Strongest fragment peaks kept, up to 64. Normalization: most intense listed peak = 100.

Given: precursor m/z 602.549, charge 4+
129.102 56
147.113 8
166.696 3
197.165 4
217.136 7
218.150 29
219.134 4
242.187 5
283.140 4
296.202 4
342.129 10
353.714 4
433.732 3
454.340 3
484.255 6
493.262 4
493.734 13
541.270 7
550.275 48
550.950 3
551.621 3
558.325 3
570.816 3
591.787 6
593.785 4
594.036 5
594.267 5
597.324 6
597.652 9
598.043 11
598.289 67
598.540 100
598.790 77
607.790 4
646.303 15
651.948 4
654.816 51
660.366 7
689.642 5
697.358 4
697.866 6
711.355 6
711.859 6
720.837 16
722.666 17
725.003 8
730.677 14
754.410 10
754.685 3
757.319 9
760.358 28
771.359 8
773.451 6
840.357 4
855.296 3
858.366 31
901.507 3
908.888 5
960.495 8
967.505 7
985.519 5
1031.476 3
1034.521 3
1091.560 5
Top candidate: KLVIHDC(cam)TPEDIKTYTC(cam)DAK - 99%
PTMs: carbamidomethylation on C7 and carbamidomethylation on C17; Monoisotopic mass: 2406.1559 Da; Share of listed intensity explained: 83%; From protein: Titin (TTN, Q8WZ42); Residues: 13267-13286; Organism: Homo sapiens; Neutral mass: 2406.167 Da
Peak assignments:
129.102 56 y1-H2O
147.113 8 y1
166.696 3 n/a
197.165 4 n/a
217.136 7 n/a
218.150 29 y2
219.134 4 n/a
242.187 5 b2
283.140 4 n/a
296.202 4 b5²⁺
342.129 10 internal PED
353.714 4 b6²⁺
433.732 3 b7²⁺
454.340 3 b4
484.255 6 b8²⁺
493.262 4 n/a
493.734 13 y8²⁺
541.270 7 y9-H2O²⁺
550.275 48 y9²⁺
550.950 3 b14³⁺
551.621 3 n/a
558.325 3 n/a
570.816 3 n/a
591.787 6 n/a
593.785 4 n/a
594.036 5 n/a
594.267 5 n/a
597.324 6 n/a
597.652 9 n/a
598.043 11 prec-H2O⁴⁺
598.289 67 prec-NH3⁴⁺
598.540 100 prec-NH3⁴⁺ isotope
598.790 77 y10-H2O²⁺
607.790 4 y10²⁺
646.303 15 b11-NH3²⁺
651.948 4 y16³⁺
654.816 51 b11²⁺
660.366 7 n/a
689.642 5 y17³⁺
697.358 4 n/a
697.866 6 n/a
711.355 6 b12²⁺
711.859 6 b12²⁺ isotope
720.837 16 y12²⁺
722.666 17 y18³⁺
725.003 8 n/a
730.677 14 b18³⁺
754.410 10 n/a
754.685 3 n/a
757.319 9 y6
760.358 28 y19³⁺
771.359 8 y13²⁺
773.451 6 n/a
840.357 4 y7-H2O
855.296 3 n/a
858.366 31 y7
901.507 3 n/a
908.888 5 y15²⁺
960.495 8 n/a
967.505 7 b8
985.519 5 n/a
1031.476 3 n/a
1034.521 3 n/a
1091.560 5 n/a

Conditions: The specimen is from Homo sapiens. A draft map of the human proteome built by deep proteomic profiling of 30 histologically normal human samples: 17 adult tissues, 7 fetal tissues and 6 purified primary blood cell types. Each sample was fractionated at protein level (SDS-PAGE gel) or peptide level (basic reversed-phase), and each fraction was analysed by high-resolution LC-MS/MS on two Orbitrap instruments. Sample details: clinical group: histologically normal; time: adult; material: heart; extract: basic reversed-phase peptide fractionation; method: basic reversed-phase fractionation, LTQ Orbitrap Velos; fraction: 03. The digestion used trypsin. Fragmentation | HCD.